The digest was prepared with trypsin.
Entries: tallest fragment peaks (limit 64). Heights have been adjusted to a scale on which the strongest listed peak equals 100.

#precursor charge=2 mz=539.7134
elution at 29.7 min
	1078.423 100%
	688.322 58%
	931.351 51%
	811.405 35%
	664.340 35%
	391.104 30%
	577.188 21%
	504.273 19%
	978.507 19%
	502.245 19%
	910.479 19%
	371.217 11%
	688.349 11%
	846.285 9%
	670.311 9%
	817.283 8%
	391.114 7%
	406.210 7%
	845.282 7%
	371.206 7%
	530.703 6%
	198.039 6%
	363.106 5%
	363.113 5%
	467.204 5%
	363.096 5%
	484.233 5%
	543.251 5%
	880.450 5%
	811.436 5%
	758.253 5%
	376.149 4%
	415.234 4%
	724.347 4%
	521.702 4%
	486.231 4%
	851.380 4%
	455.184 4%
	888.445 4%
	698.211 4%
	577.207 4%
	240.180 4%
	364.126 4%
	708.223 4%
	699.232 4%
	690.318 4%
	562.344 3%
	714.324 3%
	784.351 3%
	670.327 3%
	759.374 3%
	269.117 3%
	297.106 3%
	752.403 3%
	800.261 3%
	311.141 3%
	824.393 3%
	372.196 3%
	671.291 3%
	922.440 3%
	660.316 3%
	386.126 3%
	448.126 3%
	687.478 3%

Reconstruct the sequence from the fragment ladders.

Taking the precursor at m/z 539.7134 with its charge of 2+, we get a neutral mass of 1077.412 Da.

For the y series, read from the C-terminus and start from water plus a proton (19.018):
y ion 371.206: +352.188 = residues left unassigned
y ion 502.245: +131.039 = M
y ion 688.322: +186.077 = W
y ion 931.351: +243.029 = Y(+79.97)
How far from the last y ion to MH+? 147.07 = F

b ions: N-terminus first, starting mass one proton (1.007):
b ion 391.104: +390.097 = residues left unassigned
b ion 577.188: +186.084 = W
b ion 708.223: +131.035 = M
b ion 845.282: +137.059 = H
Last b ion to MH+ minus water: 215.13 = possibly K + S (order not shown)

The steps fix FY(ph)WMH<gap 215.13>, where a mass stands for residues that they leave open.

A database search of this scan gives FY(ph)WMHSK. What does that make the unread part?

The gap of 215.13 is SK, calculated 215.127.
Whole peptide: calculated 1077.414 Da, measured 1077.412.

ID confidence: high
Fragment ions:
precursor 1078.423
y5 688.322
y6 931.351
b2 391.104
b3 577.188
y4 502.245
y5-H2O 670.311
a5 817.283
b5 845.282
y3 371.206
precursor-H2O^2+ 530.703
a2 363.113
y4-H2O 484.233
int. WMH 455.184
int. Y(ph)WMH 698.211
b4 708.223
y5-NH3 671.291